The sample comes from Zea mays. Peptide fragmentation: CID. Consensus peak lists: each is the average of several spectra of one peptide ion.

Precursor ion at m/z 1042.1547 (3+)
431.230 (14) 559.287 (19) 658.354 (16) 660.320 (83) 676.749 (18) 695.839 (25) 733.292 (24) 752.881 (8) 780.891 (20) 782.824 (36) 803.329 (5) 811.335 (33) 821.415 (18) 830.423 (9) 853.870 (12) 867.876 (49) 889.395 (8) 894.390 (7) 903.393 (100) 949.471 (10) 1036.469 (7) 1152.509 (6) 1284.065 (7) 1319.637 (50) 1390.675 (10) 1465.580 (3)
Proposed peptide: DMSADKTEC[+57.0215]ADQLVGLAPC[+57.0215]LQYVQGQAR (prob. 0.90)
PTMs: carbamidomethylation on C9 and carbamidomethylation on C19; Chemical formula: C129H210N38O46S3; Stretches of unproven order: D1-Q12, P18-L20, G25-R28
Assignments: 903.393 is b17^2, 660.320 is y11^2, 1319.637 is y11, 867.876 is b16^2, 782.824 is b14^2, 811.335 is b15^2, 695.839 is y12^2, 733.292 is b13^2, 780.891 is y14^2, 559.287 is y5, 676.749 is b12^2, 821.415 is y7, 658.354 is y6, 431.230 is y4, 1390.675 is y12, 949.471 is y8, 830.423 is y15^2, 894.390 is b17-H2O^2, 1036.469 is prec-NH3^3, 1152.509 is b21^2, 1465.580 is b13